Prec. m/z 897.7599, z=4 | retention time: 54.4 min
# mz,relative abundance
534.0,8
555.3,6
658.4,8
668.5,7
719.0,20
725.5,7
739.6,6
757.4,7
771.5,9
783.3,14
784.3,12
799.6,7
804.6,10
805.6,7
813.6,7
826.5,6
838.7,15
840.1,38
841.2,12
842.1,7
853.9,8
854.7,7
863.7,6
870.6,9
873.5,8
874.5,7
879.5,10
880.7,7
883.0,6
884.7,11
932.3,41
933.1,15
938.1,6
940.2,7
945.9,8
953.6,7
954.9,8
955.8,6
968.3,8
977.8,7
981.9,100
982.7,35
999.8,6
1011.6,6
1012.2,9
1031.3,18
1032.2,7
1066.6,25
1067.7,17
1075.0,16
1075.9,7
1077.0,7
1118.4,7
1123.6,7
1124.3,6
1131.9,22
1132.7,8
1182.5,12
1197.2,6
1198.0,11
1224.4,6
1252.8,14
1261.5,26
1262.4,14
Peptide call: AKEIILGIDLGTTNSVVAIIENQKPVVLENPNGK at M+1
Reliability: moderate, 65%
Also possible: AKEIILGIDLGTTN(deam)SVVAIIENQKPVVLENPNGK (very low, 10%)
Precursor neutral mass: 3587.010 Da (M+1 peak)
Interpreted peaks for the first candidate:
m/z 555.3: b(5)+
m/z 658.4: y(6)+
m/z 668.5: b(6)+
m/z 719.0: y(13)++
m/z 725.5: b(7)+
m/z 771.5: y(7)+
m/z 838.7: b(8)+
m/z 840.1: y(15)++
m/z 870.6: y(8)+
m/z 932.3: y(17)++
m/z 953.6: b(9)+
m/z 981.9: y(18)++
m/z 1031.3: y(19)++
m/z 1066.6: y(10)+ or b(10)+
m/z 1075.0: y(20)++
m/z 1131.9: y(21)++
m/z 1182.5: y(22)++
m/z 1197.2: b(23)++
m/z 1261.5: b(24)++ or y(24)++

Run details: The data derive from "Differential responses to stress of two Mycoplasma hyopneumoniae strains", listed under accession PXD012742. Organisms in this study: Mesomycoplasma hyopneumoniae J and Mesomycoplasma hyopneumoniae 7448. Protein extracts TCA-acetone precipitated, urea solubilised, reduced, alkylated, trypsin digested, HLB desalted; nanoLC on PepMap C18 with Orbitrap Elite data-dependent top-15 MS/MS, two technical replicates per biological replicate. Conditions of this sample: strain: 7448; treatment: control (no stress). The peptides result from digestion with trypsin. The mass spectrometer used was LTQ Orbitrap Elite, with CID as the fragmentation method. The fragment scans are low resolution (about ±0.5 m/z).